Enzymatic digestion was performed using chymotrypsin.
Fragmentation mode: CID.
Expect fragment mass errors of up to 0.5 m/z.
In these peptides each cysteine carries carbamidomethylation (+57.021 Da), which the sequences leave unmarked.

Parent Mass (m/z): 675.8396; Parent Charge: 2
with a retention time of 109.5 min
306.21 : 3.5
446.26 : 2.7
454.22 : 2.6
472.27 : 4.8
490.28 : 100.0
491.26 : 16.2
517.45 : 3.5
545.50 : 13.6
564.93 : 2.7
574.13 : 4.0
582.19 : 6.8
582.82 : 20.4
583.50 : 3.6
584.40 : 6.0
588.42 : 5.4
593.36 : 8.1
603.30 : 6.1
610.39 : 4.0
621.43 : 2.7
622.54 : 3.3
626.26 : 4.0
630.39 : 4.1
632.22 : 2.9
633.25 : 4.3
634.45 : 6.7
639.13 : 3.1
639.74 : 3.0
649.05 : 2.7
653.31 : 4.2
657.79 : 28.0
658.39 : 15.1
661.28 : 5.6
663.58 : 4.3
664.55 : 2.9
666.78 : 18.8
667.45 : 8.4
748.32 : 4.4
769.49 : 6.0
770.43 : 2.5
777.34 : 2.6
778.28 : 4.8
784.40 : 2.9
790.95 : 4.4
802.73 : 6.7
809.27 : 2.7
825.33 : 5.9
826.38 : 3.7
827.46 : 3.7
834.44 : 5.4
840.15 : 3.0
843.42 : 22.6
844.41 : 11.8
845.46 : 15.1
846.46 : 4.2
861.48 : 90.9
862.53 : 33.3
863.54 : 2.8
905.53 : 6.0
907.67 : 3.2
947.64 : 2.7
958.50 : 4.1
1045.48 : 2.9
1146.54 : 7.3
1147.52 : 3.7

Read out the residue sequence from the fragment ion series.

The neutral mass is 1349.665 Da for the 2+ precursor at m/z 675.8396.

y series, read from the C-terminus, beginning at water plus a proton (19.018):
y2 306.21: +287.19 = a mass that would fit M + R, or T + W
y4 490.28: +184.07 = a mass that would fit A + L/I, or P + S
y5 603.30: +113.02 = L/I
y7 777.34: +174.04 = tentatively S + S
y8 834.44: +57.10 = G
y9 905.53: +71.09 = A
Interval from the last y ion to the full peptide (MH+): 445.14 = a stretch of undetermined residues

Start at 1.007 (a proton) and follow the b series from the N-terminus:
b 446.26: +445.25 = a stretch of undetermined residues
b 517.45: +71.19 = A
b 661.28: +143.83 = a mass that would fit G + S
b 748.32: +87.04 = S
b 861.48: +113.16 = L/I
b 958.50: +97.02 = P
b 1045.48: +86.98 = S
b 1146.54: +101.06 = T
Going from the last b ion to the whole peptide (MH+ minus water): 186.12 = W

From b 661.28, y 777.34 and the neutral mass: 86.94 = S

Together the steps give <gap 445.25>AGSSLPSTW, with each open stretch written as its mass. Each L may be isoleucine.

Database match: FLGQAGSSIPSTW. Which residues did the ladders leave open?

FLGQ weighs 445.233, for the gap of 445.25.
Peptide mass: 1349.662 Da (calculated).

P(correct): 99%
Identified fragments: y4 = 490.28; b9 = 861.48; b9 M+1 = 862.53; b9-H2O = 843.42; prec-H2O++ = 666.78; y4 M+1 = 491.26; b12 = 1146.54; y5 = 603.30; y9 = 905.53; b7 = 661.28; y8 = 834.44; y4-H2O = 472.27; b8 = 748.32; b10 = 958.50; b12 M+1 = 1147.52; b5 = 517.45; y2 = 306.21; b11 = 1045.48; b4 = 446.26; y7 = 777.34